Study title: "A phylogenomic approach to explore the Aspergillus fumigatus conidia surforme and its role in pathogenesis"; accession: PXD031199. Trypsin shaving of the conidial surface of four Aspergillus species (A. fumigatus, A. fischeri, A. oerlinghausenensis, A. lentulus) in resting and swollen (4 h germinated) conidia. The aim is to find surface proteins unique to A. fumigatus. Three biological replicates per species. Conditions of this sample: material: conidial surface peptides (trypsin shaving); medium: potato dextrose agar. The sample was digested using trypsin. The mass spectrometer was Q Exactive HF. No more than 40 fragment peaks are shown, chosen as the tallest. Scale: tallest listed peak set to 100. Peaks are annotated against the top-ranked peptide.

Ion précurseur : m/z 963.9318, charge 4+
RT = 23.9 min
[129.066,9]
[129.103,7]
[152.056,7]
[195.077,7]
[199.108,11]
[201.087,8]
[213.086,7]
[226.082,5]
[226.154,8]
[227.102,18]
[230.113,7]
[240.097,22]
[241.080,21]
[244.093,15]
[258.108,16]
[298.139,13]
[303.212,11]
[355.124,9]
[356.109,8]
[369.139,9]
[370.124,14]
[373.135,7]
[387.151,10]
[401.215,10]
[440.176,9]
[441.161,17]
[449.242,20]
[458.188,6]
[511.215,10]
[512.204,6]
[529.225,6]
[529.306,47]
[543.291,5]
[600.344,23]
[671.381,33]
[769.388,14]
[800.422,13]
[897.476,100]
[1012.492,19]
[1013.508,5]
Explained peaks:
303.212  y2
529.306  y4
600.344  y5
671.381  y6
800.422  y7
897.476  y8
449.242  y8(2+)
1012.492  y9
258.108  b2
387.151  b3
458.188  b4
529.225  b5
129.103  y1-18
240.097  b2-18
241.080  b2-17
369.139  b3-18
370.124  b3-17
440.176  b4-18
441.161  b4-17
511.215  b5-18
512.204  b5-17
230.113  a2
199.108  internal-PE-28
201.087  internal-EA
213.086  internal-DP
226.154  internal-PK
227.102  internal-PE
244.093  internal-QD
298.139  internal-PEA
355.124  internal-EQD-18
373.135  internal-EQD
ID: QEEAAPKQEQEREQGSEQEEQDEQDPEAAPERK [0.90]
Chemical formula: C154H242N48O68 | Calculated mass: 3851.6954 Da | Precursor error: +0.7 ppm | Intensity explained: 88% | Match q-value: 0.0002 | Neutral mass: 3851.698 Da